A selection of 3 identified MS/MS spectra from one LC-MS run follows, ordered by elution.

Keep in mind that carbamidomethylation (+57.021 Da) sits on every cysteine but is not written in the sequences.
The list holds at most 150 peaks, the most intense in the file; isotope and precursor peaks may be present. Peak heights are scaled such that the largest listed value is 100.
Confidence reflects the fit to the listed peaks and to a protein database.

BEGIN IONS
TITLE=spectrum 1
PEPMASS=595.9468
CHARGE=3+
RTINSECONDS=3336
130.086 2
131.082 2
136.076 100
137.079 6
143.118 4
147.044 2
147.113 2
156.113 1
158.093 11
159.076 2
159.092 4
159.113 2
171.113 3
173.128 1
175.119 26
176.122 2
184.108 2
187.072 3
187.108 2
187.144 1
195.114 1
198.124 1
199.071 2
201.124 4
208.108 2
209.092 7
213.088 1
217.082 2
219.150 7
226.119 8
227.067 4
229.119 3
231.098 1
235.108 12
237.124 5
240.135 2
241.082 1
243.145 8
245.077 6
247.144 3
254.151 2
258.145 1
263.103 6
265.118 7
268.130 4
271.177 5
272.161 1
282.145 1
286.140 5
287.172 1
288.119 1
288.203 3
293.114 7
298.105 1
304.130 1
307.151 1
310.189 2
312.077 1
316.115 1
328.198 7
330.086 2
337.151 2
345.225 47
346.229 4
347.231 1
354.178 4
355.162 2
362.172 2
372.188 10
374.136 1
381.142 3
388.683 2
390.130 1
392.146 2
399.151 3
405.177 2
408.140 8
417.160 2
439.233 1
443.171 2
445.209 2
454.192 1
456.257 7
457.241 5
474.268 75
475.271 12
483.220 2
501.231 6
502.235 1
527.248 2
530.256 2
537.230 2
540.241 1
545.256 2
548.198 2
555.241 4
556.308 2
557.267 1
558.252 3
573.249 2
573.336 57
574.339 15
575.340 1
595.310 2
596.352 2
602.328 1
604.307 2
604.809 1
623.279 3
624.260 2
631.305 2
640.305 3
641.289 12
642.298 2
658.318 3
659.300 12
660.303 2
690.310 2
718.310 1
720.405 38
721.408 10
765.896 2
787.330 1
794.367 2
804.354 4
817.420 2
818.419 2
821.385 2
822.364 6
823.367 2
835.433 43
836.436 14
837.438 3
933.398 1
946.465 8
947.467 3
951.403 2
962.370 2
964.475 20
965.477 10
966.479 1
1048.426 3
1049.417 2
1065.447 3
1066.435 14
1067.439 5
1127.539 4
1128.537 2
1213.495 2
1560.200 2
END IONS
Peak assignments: 131.082: internal-GT-CO, 136.076: imm. Y, 137.079: imm. Y M+1, 143.118: internal-GL-CO, 158.093: y1-NH3, 159.076: internal-GT, 171.113: internal-GL, 175.119: y1, 176.122: y1 M+1, 187.072: internal-Q[Deamidated]G, 201.124: internal-VE-CO, 217.082: internal-ED-CO, 219.150: internal-FV-CO, 226.119: b2-NH3, 227.067: internal-ED-H2O, 229.119: internal-VE, 235.108: internal-DF-CO, 237.124: internal-TY-CO, 240.135: internal-KE-H2O, 243.145: b2, 245.077: internal-ED, 247.144: internal-FV, 258.145: internal-KE, 263.103: internal-DF, 265.118: internal-TY, 268.130: internal-VEG-H2O, 271.177: y2-NH3, 286.140: internal-VEG, 287.172: y5 2+, 288.119: internal-Q[Deamidated]GT, 288.203: y2, 293.114: internal-YE, 298.105: internal-EQ[Deamidated]G-H2O, 316.115: internal-EQ[Deamidated]G, 328.198: y3-NH3, 345.225: y3, 346.229: y3 M+1, 347.231: y3 M+2, 354.178: b3-H2O, 355.162: b3-NH3, 362.172: internal-DFV, 372.188: b3, 374.136: internal-EDF-H2O, 390.130: internal-YED-H2O, 392.146: internal-EDF, 408.140: internal-YED, 417.160: internal-EQ[Deamidated]GT, 456.257: y4-H2O, 457.241: y4-NH3, 474.268: y4, 475.271: y4 M+1, 483.220: b4-H2O, 501.231: b4, 502.235: b4 M+1, 530.256: a5, 540.241: b5-H2O, 556.308: y5-NH3, 558.252: b5, 573.336: y5, 574.339: y5 M+1, 575.340: y5 M+2, 631.305: a6, 641.289: b6-H2O, 659.300: b6, 660.303: b6 M+1, 720.405: y6, 721.408: y6 M+1, 794.367: a7, 804.354: b7-H2O, 817.420: y7-H2O, 818.419: y7-H2O M+1, 822.364: b7, 823.367: b7 M+1, 835.433: y7, 836.436: y7 M+1, 837.438: y7 M+2, 933.398: b8-H2O, 946.465: y8-H2O, 947.467: y8-H2O M+1, 951.403: b8, 964.475: y8, 965.477: y8 M+1, 966.479: y8 M+2, 1048.426: b9-H2O, 1066.435: b9, 1067.439: b9 M+1, 1127.539: y9, 1128.537: y9 M+1, 1213.495: b10
Peptide matches:
* NKEQ[Deamidated]GTYEDFVEGLR - 99%
Share of listed intensity explained: 87%

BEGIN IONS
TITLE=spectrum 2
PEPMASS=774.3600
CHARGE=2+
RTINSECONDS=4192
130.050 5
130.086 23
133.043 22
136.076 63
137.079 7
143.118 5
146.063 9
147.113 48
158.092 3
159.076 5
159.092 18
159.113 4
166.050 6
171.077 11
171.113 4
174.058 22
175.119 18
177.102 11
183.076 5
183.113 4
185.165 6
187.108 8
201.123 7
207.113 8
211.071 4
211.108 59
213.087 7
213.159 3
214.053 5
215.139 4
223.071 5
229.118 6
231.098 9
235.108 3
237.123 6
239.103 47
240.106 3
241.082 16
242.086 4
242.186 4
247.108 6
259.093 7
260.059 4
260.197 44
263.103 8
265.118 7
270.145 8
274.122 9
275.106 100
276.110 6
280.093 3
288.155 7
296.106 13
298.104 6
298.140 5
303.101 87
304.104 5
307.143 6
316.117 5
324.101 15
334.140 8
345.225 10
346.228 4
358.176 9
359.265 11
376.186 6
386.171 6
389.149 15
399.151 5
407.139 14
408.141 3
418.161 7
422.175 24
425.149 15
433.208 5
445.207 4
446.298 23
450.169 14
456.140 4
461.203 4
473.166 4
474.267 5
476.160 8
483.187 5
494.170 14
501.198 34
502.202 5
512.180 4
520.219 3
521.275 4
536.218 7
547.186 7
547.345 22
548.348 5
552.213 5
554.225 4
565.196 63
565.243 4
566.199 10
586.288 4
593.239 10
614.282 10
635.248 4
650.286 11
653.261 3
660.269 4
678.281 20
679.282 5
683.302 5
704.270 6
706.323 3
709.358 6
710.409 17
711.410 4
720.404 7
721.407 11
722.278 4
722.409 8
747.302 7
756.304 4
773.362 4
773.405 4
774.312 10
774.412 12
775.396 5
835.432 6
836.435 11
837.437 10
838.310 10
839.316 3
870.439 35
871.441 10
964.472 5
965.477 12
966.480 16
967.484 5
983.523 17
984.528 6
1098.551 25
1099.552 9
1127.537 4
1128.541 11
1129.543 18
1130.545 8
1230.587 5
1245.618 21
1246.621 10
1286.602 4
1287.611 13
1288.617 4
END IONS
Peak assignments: 130.086: y1-NH3, 133.043: imm. C(cam), 136.076: imm. Y, 137.079: imm. Y M+1, 146.063: a1, 147.113: y1, 159.113: internal-SV-CO, 174.058: b1, 185.165: internal-VL-CO, 187.108: internal-SV, 201.123: internal-DI-CO, 213.159: internal-VL, 229.118: internal-DI, 235.108: internal-FD-CO, 237.123: internal-YT-CO, 242.186: y2-H2O, 247.108: internal-YT-H2O, 260.197: y2, 263.103: internal-FD, 265.118: internal-YT, 270.145: internal-TSV-H2O, 274.122: internal-IC, 275.106: a2, 276.110: a2 M+1, 288.155: internal-TSV, 296.106: internal-CY-CO, 303.101: b2, 304.104: b2 M+1, 324.101: internal-CY, 359.265: y3, 376.186: internal-FDI, 389.149: internal-DIC, 407.139: internal-CYT-H2O, 408.141: internal-CYT-H2O M+1, 422.175: a3, 425.149: internal-CYT, 446.298: y4, 450.169: b3, 512.180: internal-CYTS, 536.218: internal-FDIC, 547.186: b4-H2O, 547.345: y5, 548.348: y5 M+1, 552.213: internal-DICY, 565.196: b4, 566.199: b4 M+1, 650.286: a5, 660.269: b5-H2O, 678.281: b5, 679.282: b5 M+1, 710.409: y6, 711.410: y6 M+1, 838.310: b6, 839.316: b6 M+1, 870.439: y7, 871.441: y7 M+1, 983.523: y8, 984.528: y8 M+1, 1098.551: y9, 1099.552: y9 M+1, 1245.618: y10, 1246.621: y10 M+1
Peptide matches:
* [Acetyl]-MEFDICYTSVLK - 99%
Share of listed intensity explained: 59%

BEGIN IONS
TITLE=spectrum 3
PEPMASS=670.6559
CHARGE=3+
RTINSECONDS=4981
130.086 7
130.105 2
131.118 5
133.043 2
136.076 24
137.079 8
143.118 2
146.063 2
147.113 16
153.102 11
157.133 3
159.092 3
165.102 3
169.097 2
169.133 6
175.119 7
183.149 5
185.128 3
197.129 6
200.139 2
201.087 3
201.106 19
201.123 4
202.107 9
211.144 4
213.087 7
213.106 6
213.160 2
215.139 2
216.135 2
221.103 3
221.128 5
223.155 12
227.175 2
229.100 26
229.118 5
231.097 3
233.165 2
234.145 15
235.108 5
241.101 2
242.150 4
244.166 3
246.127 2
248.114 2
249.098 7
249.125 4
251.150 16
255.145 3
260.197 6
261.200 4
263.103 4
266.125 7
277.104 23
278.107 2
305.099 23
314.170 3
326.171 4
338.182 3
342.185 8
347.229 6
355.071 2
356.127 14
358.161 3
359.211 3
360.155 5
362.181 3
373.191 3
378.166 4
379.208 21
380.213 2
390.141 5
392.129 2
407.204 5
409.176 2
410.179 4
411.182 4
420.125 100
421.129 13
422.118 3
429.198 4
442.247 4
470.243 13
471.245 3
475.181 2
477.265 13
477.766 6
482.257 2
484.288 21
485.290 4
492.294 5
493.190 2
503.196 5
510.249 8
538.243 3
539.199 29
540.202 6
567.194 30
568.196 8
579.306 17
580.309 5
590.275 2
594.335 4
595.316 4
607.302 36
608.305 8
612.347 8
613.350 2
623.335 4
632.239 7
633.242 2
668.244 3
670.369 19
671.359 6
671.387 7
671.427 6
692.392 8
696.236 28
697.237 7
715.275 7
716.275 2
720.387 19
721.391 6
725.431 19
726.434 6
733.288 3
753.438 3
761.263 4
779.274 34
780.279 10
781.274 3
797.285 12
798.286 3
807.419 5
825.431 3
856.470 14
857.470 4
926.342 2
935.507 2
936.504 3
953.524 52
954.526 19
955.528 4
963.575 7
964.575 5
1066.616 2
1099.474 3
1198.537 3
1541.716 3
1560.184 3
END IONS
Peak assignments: 130.086: y1-NH3, 146.063: a1, 147.113: y1, 183.149: internal-LP-CO, 201.106: internal-PM-CO, 201.123: internal-IS, 211.144: internal-LP, 213.087: internal-ET-H2O, 216.135: y2-H2O, 221.128: internal-TF-CO, 223.155: internal-HI-CO, 229.100: internal-PM, 231.097: internal-ET, 234.145: y2, 235.108: internal-DF-CO, 242.150: internal-LQ, 249.125: internal-TF, 251.150: internal-HI, 263.103: internal-DF, 266.125: internal-QH, 277.104: a2, 278.107: a2 M+1, 305.099: b2, 338.182: internal-HIS, 342.185: internal-LPM, 347.229: y3, 360.155: internal-FET-H2O, 373.191: internal-MLQ, 378.166: internal-FET, 379.208: internal-LQH, 380.213: internal-LQH M+1, 392.129: a3, 420.125: b3, 421.129: b3 M+1, 470.243: internal-PMLQ, 471.245: internal-PMLQ M+1, 477.265: y8 2+, 477.766: y8 2+ M+1, 484.288: y4, 485.290: y4 M+1, 492.294: internal-LQHI, 493.190: internal-DFET, 510.249: internal-MLQH, 539.199: a4, 540.202: a4 M+1, 567.194: b4, 568.196: b4 M+1, 594.335: y5-H2O, 595.316: y5-NH3, 607.302: internal-PMLQH, 608.305: internal-PMLQH M+1, 612.347: y5, 613.350: y5 M+1, 668.244: a5, 696.236: b5, 697.237: b5 M+1, 720.387: internal-PMLQHI, 721.391: internal-PMLQHI M+1, 725.431: y6, 726.434: y6 M+1, 779.274: b6-H2O, 780.279: b6-H2O M+1, 797.285: b6, 798.286: b6 M+1, 856.470: y7, 857.470: y7 M+1, 926.342: b7-H2O, 935.507: y8-H2O, 936.504: y8-NH3, 953.524: y8, 954.526: y8 M+1, 955.528: y8 M+2, 1066.616: y9
Peptide matches:
* [Acetyl]-MMDFETFLPMLQHISK - 99%
Share of listed intensity explained: 70%

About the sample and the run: Sampled organism(s): Homo sapiens. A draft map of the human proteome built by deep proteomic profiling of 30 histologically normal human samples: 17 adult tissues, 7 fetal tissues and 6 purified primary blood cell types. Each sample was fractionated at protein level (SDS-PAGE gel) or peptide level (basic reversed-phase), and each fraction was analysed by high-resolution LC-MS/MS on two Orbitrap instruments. The protease used was trypsin. Method used for fragmentation: HCD.